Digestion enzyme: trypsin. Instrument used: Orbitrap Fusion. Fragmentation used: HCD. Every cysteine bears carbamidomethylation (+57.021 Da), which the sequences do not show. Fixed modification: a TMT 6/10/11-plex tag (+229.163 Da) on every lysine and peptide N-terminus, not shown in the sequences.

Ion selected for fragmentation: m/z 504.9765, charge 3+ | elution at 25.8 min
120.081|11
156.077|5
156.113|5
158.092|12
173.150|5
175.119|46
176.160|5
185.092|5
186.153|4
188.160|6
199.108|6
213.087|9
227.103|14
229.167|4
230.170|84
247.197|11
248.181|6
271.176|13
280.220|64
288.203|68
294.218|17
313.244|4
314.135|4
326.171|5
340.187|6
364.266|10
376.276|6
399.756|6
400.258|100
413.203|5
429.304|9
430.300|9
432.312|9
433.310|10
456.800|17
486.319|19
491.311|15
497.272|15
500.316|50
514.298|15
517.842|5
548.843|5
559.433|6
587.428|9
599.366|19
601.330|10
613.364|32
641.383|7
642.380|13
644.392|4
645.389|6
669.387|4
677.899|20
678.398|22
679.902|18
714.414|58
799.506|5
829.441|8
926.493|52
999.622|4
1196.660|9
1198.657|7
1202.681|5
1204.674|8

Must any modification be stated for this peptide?
None to report.

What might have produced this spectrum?
KPDLSPELR (0.99)

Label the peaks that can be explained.
y1-NH3 = 158.092 | y1 = 175.119 | internal SP = 185.092 | internal PE-CO = 199.108 | internal PD = 213.087 | internal PE = 227.103 | intact tag = 230.170 | y2-NH3 = 271.176 | y2 = 288.203 | b1++ = 294.218 | internal SPE = 314.135 | internal PDL = 326.171 | internal PEL = 340.187 | b3++ = 400.258 | internal PDLS = 413.203 | b4++ = 456.800 | b5-H2O++ = 491.311 | y4-NH3 = 497.272 | b5++ = 500.316 | y4 = 514.298 | b6++ = 548.843 | a1 = 559.433 | b1 = 587.428 | y5 = 601.330 | b7++ = 613.364 | y6 = 714.414 | b3 = 799.506 | y7 = 829.441 | y8 = 926.493 | b5 = 999.622

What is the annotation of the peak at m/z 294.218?
Ion b1++ is the peak at m/z 294.218: the first residue (K), charge 2+.

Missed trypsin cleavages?
Zero missed sites.

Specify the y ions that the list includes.
y1, y2, y4, y5, y6, y7 and y8.

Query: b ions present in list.
b1, b3, b4, b5, b6 and b7.